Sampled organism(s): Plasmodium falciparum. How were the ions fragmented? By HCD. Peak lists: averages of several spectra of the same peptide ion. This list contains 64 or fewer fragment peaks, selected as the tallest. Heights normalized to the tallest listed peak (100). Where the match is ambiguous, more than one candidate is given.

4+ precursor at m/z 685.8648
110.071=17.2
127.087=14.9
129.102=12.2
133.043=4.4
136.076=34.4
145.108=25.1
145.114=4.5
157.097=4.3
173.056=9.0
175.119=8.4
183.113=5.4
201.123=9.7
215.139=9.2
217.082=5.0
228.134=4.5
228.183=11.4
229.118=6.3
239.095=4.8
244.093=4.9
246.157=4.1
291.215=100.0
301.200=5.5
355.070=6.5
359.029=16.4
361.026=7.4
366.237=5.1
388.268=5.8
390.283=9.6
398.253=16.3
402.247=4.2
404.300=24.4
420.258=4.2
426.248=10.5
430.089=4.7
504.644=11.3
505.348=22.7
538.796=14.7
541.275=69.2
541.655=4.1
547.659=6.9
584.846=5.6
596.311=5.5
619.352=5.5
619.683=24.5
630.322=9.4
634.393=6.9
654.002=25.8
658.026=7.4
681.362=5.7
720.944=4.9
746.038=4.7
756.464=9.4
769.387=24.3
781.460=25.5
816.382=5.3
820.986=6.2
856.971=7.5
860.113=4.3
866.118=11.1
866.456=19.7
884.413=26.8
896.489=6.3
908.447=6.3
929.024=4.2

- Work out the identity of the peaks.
  y1 at 291.215 | b4 at 541.275 | b7 at 884.413 | b14³⁺ at 654.002 | y5 at 781.460 | whole tag at 145.108 | y12³⁺ at 619.683 | y2 at 404.300 | b6 at 769.387 | y3 at 505.348 | a3 at 398.253 | y9³⁺ at 504.644 | b3 at 426.248 | internal LD-CO at 201.123 | y9²⁺ at 756.464 | internal TL at 215.139 | y13³⁺ at 658.026 | y4 at 634.393 | y10³⁺ at 547.659 | y6 at 896.489 | internal LD at 229.118 | y10²⁺ at 820.986 | p-H2O⁴⁺ at 681.362 | y7²⁺ at 584.846 | internal SE at 217.082 | y8²⁺ at 720.944 | b16³⁺ at 746.038 | y12²⁺ at 929.024

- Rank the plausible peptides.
  (+144.10)-E(-18.01)GLDIDDSEEAK(+144.10)K(+144.10)DFETLK(+144.10), 99%

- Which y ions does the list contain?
  y1, y2, y3, y4, y5, y6, y7, y8, y9, y10, y12 and y13.

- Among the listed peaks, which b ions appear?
  b3, b4, b6, b7, b14 and b16.

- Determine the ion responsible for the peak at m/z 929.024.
  Assignment for m/z 929.024: y12²⁺, i.e. the last 12 residues (SEEAKKDFETLK), charge 2+.